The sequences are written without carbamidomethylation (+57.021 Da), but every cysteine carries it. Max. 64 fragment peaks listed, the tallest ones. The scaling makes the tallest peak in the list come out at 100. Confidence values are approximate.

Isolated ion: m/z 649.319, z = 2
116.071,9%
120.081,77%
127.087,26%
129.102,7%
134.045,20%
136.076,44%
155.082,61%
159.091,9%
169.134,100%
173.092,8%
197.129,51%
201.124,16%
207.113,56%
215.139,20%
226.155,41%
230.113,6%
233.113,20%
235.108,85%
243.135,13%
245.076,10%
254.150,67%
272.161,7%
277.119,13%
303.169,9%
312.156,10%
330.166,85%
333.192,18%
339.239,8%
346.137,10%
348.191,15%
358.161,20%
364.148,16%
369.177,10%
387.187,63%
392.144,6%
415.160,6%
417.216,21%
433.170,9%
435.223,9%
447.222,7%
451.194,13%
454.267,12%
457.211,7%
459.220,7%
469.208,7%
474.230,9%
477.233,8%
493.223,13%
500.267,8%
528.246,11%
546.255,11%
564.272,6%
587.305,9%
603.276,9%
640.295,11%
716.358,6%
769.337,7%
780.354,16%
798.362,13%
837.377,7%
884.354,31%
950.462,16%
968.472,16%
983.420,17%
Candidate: YALSFESLGPVD (firm)
Modifications: none | Calculated monoisotopic mass: 1296.6238 Da | Matched intensity: 70% | Bonds covered: 9 of 11 | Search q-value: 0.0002 | Protein's organism: Verticillium dahliae | Specificity: one end was not made by the enzyme | Order not shown by the fragments: Y1-A2, F5-E6
Explained peaks:
169.134 int(PV-CO)
235.108 b2
330.166 y3
120.081 Imm-F
254.150 int(GPV)
387.187 y4
155.082 int(GP)
207.113 a2
197.129 int(PV)
136.076 Imm-Y
127.087 int(GP-CO)
417.216 b4-H2O
134.045 y1
233.113 y2
201.124 int(LS)
364.148 int(SFE)
780.354 b7-H2O
968.472 b9
348.191 b3
277.119 int(FE)
798.362 b7
312.156 y3-H2O
346.137 int(SFE-H2O)
369.177 y4-H2O
587.305 y6
435.223 b4
500.267 y5
477.233 int(LSFE)
272.161 int(ALS)

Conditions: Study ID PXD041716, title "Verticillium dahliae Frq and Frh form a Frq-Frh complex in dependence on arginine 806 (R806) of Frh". Species sampled: Verticillium dahliae JR2. Sample details: strain: JR2; material: mycelium; medium: simulated xylem medium; time: 2 days; extract: GFP pull-down eluate. Proteins were digested with trypsin. Source instrument: Q Exactive HF. Processing: isotope clusters collapsed and converted to charge 1; other peaks left as measured.